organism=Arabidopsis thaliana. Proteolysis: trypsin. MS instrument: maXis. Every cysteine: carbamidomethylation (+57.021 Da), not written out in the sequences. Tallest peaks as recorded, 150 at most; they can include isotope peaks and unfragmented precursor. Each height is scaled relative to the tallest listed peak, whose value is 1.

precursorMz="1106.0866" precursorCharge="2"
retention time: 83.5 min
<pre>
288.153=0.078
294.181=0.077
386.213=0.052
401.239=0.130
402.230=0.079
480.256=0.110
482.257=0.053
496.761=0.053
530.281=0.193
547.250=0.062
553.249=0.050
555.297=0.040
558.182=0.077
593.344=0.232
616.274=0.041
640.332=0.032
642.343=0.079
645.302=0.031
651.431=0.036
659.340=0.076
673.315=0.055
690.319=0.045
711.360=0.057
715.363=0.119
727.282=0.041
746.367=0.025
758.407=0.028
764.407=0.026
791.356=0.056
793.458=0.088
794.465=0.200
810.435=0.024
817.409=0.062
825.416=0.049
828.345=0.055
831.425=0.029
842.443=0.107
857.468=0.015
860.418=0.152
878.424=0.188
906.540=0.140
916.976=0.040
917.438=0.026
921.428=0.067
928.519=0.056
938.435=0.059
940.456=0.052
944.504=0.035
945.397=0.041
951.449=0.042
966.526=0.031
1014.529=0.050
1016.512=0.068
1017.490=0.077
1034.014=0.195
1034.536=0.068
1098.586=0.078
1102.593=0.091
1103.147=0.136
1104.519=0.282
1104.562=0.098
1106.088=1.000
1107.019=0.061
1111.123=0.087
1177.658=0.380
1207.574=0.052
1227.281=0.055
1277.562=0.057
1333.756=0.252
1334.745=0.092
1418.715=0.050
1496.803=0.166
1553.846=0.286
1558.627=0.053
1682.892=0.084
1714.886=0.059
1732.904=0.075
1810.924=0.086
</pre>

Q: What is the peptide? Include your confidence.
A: SSIIEQGYGVGDVISLLWFK, 99%

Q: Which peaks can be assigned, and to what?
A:
ion	m/z
y2	294.18
y3	480.26
y4	593.34
y6	793.46
y7	906.54
y10	1177.66
y12	1333.76
y13	1496.80
y14	1553.85
y16	1810.92
b3	288.15
b4	401.24
b5	530.28
b7	715.36
b8	878.42
b14	1418.72
b6-H2O	640.33
b8-H2O	860.42
b9-H2O	917.44
b10-H2O	1016.51
b10-NH3	1017.49
b17-NH3	1714.89
prec 2+	1106.09

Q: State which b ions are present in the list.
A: b3, b4, b5, b7, b8 and b14.

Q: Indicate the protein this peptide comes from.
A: ATP-citrate synthase beta chain protein 1 (ACLB-1, Q9C522), residues 373 to 392 (not unique: other genes encoding it, 3).